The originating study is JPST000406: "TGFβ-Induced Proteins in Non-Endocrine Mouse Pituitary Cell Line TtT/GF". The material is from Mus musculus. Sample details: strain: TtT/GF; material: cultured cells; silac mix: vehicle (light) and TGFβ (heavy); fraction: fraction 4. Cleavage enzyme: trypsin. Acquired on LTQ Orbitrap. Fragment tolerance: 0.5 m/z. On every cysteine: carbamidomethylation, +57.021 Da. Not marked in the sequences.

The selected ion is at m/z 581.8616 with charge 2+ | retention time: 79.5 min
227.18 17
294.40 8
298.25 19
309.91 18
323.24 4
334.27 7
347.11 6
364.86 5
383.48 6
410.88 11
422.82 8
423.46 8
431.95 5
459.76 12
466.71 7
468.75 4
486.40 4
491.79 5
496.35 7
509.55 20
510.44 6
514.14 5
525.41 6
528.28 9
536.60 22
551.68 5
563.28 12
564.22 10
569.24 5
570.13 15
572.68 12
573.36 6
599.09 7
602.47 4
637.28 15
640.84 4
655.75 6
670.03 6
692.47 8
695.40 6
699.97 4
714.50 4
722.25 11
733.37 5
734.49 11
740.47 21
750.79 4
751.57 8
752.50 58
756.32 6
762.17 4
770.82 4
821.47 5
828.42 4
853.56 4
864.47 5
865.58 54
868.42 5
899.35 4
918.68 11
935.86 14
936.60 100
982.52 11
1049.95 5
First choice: LLALDTLLER(+6)
Assignment confidence: high, 99%
PTMs: a heavy SILAC label on R10 | Theoretical neutral mass: 1161.7065 Da | Error: +1.9 ppm | Source protein: tRNA (32-2'-O)-methyltransferase regulator THADA (Thada, A8C756) | Position in protein: 1550-1559
Assignments: 227.18 -> b2, 298.25 -> b3, 423.46 -> y3, 459.76 -> y8-H2O²⁺, 525.41 -> y9²⁺, 536.60 -> y4, 572.68 -> prec-H2O²⁺, 637.28 -> y5, 734.49 -> y6-H2O, 740.47 -> b7, 752.50 -> y6, 853.56 -> b8, 865.58 -> y7, 918.68 -> y8-H2O, 936.60 -> y8, 982.52 -> b9